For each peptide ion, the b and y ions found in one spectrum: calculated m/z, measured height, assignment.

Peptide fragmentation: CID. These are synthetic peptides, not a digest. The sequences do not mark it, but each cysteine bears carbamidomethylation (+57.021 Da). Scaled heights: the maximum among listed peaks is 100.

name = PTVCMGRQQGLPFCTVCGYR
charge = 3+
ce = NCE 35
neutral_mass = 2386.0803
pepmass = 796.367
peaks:
[395.20,4] "y3" | [458.21,3] "b4" | [465.72,3] "b8 2+" | [529.75,8] "b9 2+" | [531.73,2] "y8 2+" | [555.23,12] "y4" | [558.26,16] "b10 2+" | [580.25,82] "y9 2+"
[589.25,2] "b5" | [614.80,49] "b11 2+" | [636.80,3] "y10 2+" | [654.30,6] "y5" | [663.33,5] "b12 2+" | [665.31,4] "y11 2+" | [729.34,4] "y12 2+" | [736.86,10] "b13 2+"
[755.35,12] "y6" | [802.37,2] "b7" | [816.88,3] "b14 2+" | [867.40,4] "b15 2+" | [871.42,4] "y14 2+" | [899.93,10] "y15 2+" | [915.38,18] "y7" | [916.93,8] "b16 2+"
[930.43,2] "b8" | [965.45,9] "y16 2+" | [996.95,5] "b17 2+" | [1025.46,2] "b18 2+" | [1045.46,19] "y17 2+" | [1058.49,4] "b9" | [1062.45,5] "y8" | [1095.00,23] "y18 2+"
[1106.99,5] "b19 2+" | [1115.51,4] "b10" | [1145.52,4] "y19 2+" | [1159.50,100] "y9" | [1228.59,45] "b11" | [1329.61,3] "y11"

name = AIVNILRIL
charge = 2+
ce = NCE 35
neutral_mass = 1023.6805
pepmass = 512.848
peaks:
[185.13,9] "b2" | [245.19,11] "y2" | [284.20,7] "b3" | [314.23,2] "y5 2+" | [371.25,4] "y6 2+" | [390.76,13] "b7 2+" | [398.24,10] "b4" | [401.29,3] "y3"
[420.79,25] "y7 2+" | [447.30,100] "b8 2+" | [477.33,38] "y8 2+" | [627.46,7] "y5" | [741.50,24] "y6" | [780.51,36] "b7" | [840.57,32] "y7" | [893.59,28] "b8"

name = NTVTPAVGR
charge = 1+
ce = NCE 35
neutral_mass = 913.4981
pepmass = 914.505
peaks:
[315.17,5] "b3" | [331.21,12] "y3" | [402.25,6] "y4" | [416.21,17] "b4" | [499.30,100] "y5" | [513.27,2] "b5" | [584.30,15] "b6" | [600.35,30] "y6"
[683.37,18] "b7" | [699.41,19] "y7" | [740.39,4] "b8" | [800.46,18] "y8"

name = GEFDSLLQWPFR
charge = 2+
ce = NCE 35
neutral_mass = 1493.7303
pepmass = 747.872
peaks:
[322.19,2] "y2" | [334.14,2] "b3" | [419.24,61] "y3" | [449.17,7] "b4" | [480.28,2] "y7 2+" | [536.20,4] "b5" | [581.31,2] "y9 2+" | [605.32,98] "y4"
[649.28,46] "b6" | [654.84,29] "y10 2+" | [719.36,3] "y11 2+" | [733.38,58] "y5" | [762.37,19] "b7" | [846.46,100] "y6" | [890.43,48] "b8" | [959.55,12] "y7"
[1046.58,18] "y8" | [1076.50,53] "b9" | [1161.61,8] "y9" | [1173.56,2] "b10" | [1308.67,2] "y10" | [1320.63,4] "b11"

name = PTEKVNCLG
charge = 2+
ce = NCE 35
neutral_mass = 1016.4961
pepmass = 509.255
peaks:
[189.12,8] "y2" | [199.11,16] "b2" | [328.15,17] "b3" | [335.18,9] "b6 2+" | [345.68,6] "y6 2+" | [349.15,12] "y3" | [410.21,1] "y7 2+" | [415.20,32] "b7 2+"
[456.25,26] "b4" | [460.73,6] "y8 2+" | [463.20,94] "y4" | [471.74,100] "b8 2+" | [555.31,22] "b5" | [562.27,4] "y5" | [669.36,24] "b6" | [690.36,15] "y6"
[819.40,50] "y7" | [829.39,26] "b7" | [920.45,29] "y8"